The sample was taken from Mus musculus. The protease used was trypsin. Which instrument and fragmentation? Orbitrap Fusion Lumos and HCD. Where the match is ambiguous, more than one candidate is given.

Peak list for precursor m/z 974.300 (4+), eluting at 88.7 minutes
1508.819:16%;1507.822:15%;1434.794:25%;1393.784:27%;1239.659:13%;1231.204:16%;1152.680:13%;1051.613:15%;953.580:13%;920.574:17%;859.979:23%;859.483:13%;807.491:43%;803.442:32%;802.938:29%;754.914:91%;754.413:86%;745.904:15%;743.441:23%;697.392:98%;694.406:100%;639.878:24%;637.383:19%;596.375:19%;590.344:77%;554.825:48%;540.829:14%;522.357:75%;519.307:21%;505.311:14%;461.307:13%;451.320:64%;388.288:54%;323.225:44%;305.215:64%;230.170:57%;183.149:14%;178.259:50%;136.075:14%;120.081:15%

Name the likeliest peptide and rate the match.
[TMTpro]-RSLGVGYAAVDNPIFYK[TMTpro]PNTAMLLGDAK[TMTpro] 99%

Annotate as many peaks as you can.
imm. F 120.081 | imm. Y 136.075 | intact tag 305.215 | y1 451.320 | b7^2 519.307 | y2 522.357 | b8^2 554.825 | b9^2 590.344 | int(YK[TMTpro]) 596.375 | y3 637.383 | b10^2 639.878 | y4 694.406 | b11^2 697.392 | int(FYK[TMTpro]) 743.441 | b12-NH3^2 745.904 | b12^2 754.413 | b12^2 iso1 754.914 | b13^2 802.938 | b13^2 iso1 803.442 | y5 807.491 | b14^2 859.483 | b14^2 iso1 859.979 | y6 920.574 | int(PIFYK[TMTpro]) 953.580 | y7 1051.613 | b11 1393.784 | y11 1434.794 | b12 1507.822 | b12 iso1 1508.819

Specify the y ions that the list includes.
y1, y2, y3, y4, y5, y6, y7 and y11.